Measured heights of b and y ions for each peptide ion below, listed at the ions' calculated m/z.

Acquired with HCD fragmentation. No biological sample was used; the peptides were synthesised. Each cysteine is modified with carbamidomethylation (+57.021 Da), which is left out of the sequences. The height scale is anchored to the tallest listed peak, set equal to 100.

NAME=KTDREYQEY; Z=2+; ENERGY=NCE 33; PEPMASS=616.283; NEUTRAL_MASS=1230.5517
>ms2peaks
182.081 77 "y1"
230.150 6 "b2"
311.124 7 "y2"
315.664 2 "b5++"
345.177 9 "b3"
397.196 25 "b6++"
444.198 4 "y6++"
461.225 61 "b7++"
501.278 10 "b4"
525.746 100 "b8++"
630.321 20 "b5"
793.384 56 "b6"
887.389 24 "y6"
921.442 81 "b7"
1002.416 36 "y7"
1050.485 36 "b8"
1103.464 91 "y8"
$$$$

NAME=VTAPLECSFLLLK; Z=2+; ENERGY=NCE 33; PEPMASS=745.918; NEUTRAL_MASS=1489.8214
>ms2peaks
147.113 12 "y1"
201.123 11 "b2"
260.197 12 "y2"
272.160 1 "b3"
369.213 1 "b4"
373.281 8 "y3"
486.365 4 "y4"
561.815 2 "y9++"
610.341 100 "y10++"
633.433 3 "y5"
645.860 20 "y11++"
720.465 6 "y6"
880.496 21 "y7"
1009.539 38 "y8"
1122.623 20 "y9"
1219.676 40 "y10"
1290.713 12 "y11"
1391.760 2 "y12"
$$$$

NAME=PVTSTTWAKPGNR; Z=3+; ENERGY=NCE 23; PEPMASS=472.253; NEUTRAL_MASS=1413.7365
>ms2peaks
175.119 2 "y1"
197.128 17 "b2"
286.169 2 "y5++"
298.176 2 "b3"
414.727 2 "y7++"
443.236 19 "y4"
515.775 2 "y9++"
559.291 12 "y10++"
571.331 3 "y5"
587.304 2 "b6"
609.815 100 "y11++"
642.368 3 "y6"
659.349 20 "y12++"
773.383 3 "b7"
828.448 2 "y7"
$$$$